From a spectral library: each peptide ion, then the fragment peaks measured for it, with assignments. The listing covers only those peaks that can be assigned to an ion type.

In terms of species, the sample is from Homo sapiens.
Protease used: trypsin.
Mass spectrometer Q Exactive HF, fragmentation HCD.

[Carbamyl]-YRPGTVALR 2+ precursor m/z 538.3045
136.076 [15] = immonium Y
157.109 [3] = y1-H2O+
158.093 [10] = y1-NH3+
175.120 [54] = y1+
179.082 [16] = a1+
207.075 [8] = b1+
271.176 [9] = y2-NH3+
335.183 [7] = a2+
342.212 [4] = y3-NH3+
348.214 [5] = y7-H2O++
357.220 [20] = y7++
359.243 [3] = y3+
363.179 [29] = b2+
426.758 [8] = y8-NH3++
435.271 [3] = y8++
458.311 [4] = y4+
529.302 [7] = precursor-H2O++
529.793 [17] = precursor-NH3++
559.357 [5] = y5+
616.378 [10] = y6+
618.297 [4] = b5+
689.371 [5] = a6+
696.413 [3] = y7-NH3+
713.433 [100] = y7+
717.375 [10] = b6+
760.410 [7] = a7+
788.406 [18] = b7+
852.507 [6] = y8-NH3+
873.497 [19] = a8+
901.489 [9] = b8+
Confidence: probable